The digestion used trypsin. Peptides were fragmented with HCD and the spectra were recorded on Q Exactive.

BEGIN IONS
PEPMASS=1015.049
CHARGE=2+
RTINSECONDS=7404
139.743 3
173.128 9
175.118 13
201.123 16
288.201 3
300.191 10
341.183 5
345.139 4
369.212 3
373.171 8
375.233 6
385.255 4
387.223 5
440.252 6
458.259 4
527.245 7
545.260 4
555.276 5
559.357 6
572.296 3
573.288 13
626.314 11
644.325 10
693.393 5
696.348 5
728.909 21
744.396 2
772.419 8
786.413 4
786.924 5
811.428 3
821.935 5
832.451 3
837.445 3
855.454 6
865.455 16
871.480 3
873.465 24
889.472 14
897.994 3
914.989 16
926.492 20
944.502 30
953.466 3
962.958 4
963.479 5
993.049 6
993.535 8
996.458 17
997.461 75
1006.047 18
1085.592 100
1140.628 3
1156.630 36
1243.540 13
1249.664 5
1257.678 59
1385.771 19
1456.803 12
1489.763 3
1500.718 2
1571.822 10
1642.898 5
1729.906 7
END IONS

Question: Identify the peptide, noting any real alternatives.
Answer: TVVSADAKTAPVGGSELASLR, firm, 99%

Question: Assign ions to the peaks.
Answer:
y11	1085.59
y13	1257.68
y12	1156.63
b10	944.50
b9	873.47
y15 2+	728.91
b10-H2O	926.49
y14	1385.77
parent-H2O 2+	1006.05
y19 2+	914.99
b2	201.12
y18 2+	865.46
y9	889.47
b6	573.29
y1	175.12
y15	1456.80
b7-H2O	626.31
b7	644.33
b3	300.19
y16	1571.82
a2	173.13
int. VSAD	373.17
b8	772.42
y18	1729.91
int. PVGGSE	527.25
y3	375.23
y5	559.36
b9-H2O	855.45
b5-H2O	440.25
b6-H2O	555.28
y14 2+	693.39
y17 2+	821.94
b4	387.22
int. SADA	345.14
b5	458.26
y2	288.20
b4-H2O	369.21
b12	1140.63
y8	832.45

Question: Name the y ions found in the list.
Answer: y1, y2, y3, y5, y8, y9, y11, y12, y13, y14, y15, y16, y17, y18 and y19.

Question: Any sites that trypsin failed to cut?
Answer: 1 (after K8).

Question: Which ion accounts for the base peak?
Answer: Assignment for m/z 1085.592: y11, i.e. the last 11 residues (PVGGSELASLR), charge 1+.

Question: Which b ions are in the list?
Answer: b2, b3, b4, b5, b6, b7, b8, b9, b10 and b12.